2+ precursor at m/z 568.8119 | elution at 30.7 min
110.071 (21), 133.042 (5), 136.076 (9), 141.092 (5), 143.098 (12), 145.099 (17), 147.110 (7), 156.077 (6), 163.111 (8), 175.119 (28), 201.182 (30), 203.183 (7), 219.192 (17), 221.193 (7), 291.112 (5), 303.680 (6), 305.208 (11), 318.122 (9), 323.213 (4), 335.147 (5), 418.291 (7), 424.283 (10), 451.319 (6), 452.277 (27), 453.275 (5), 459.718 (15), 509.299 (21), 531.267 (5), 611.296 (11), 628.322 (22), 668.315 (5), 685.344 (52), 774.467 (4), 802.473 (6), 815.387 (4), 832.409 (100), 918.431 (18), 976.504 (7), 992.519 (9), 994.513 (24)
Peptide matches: {"(+304.21)-FGPPVC(+57.02)R": "99%"}
Modified residues: an iTRAQ 8-plex tag on the N-terminus and carbamidomethylation on C6 | Elemental formula: C44[13C]7H81N14[15N]O12S | Matched intensity: 37% | Neutral mass: 1135.609 Da | Order not shown by the fragments: P4-V5
What each peak is:
- 175.119: y1
- 335.147: y2
- 531.267: y4
- 628.322: y5
- 685.344: y6
- 452.277: b1
- 509.299: b2
- 802.473: b5
- 318.122: y2-17
- 611.296: y5-17
- 668.315: y6-17
- 424.283: a1
- 133.042: imm(C(cam))
- 305.208: whole tag

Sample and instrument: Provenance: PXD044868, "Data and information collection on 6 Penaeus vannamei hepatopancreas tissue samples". The sample under study is from Penaeus vannamei. enzyme=trypsin. The instrument used was Q Exactive HF.